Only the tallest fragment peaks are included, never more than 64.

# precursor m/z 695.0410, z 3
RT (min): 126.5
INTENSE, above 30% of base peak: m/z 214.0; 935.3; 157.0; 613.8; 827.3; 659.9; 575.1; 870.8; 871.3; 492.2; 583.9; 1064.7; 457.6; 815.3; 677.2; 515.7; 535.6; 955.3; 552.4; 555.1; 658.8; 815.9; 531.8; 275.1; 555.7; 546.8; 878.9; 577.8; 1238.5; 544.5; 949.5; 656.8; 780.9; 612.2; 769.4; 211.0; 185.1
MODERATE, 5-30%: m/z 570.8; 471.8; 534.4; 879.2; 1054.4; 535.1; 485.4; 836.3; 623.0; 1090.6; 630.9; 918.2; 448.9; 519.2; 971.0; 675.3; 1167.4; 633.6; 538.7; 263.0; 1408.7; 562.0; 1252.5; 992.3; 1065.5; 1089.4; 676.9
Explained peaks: 275.1 (y2 +KK), 836.3 (y7), 949.5 (y8 +L), 1064.7 (y9 +D), 1408.7 (y13), 815.3 (y15^2 +GY), 878.9 (y16^2 +Q), 935.3 (y17^2 +L), 971.0 (y18^2 +A), 214.0 (b3 +AAA), 675.3 (b7), 918.2 (b10 +ATA), 659.9 (b14^2), 1065.5 (y9 13C)
Sequence: AAALQGYATATDLADYLVKK
Match confidence: firm, 99%
Chemical formula: C94H151N23O30; Calculated monoisotopic mass: 2082.0997 Da; Intensity explained: 25%; Bonds covered: 11 of 19; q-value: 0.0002; Protein match: Argininosuccinate lyase (argH, Q0K7M0); Protein's organism: Cupriavidus necator; Neutral mass: 2082.101 Da; Residues the ladder does not order: G6-Y7, A8-A10, D15-V18

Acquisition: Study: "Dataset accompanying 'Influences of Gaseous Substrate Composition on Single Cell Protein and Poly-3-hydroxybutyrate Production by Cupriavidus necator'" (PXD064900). The sample was sourced from Cupriavidus necator H16. Sample details: strain: H16 (ATCC 17699); material: cell pellet; medium: defined minimal medium DSM 55 modified. Digested with trypsin. Run on Orbitrap Fusion Lumos. Low-resolution MS/MS; allow 0.5 m/z on fragment masses.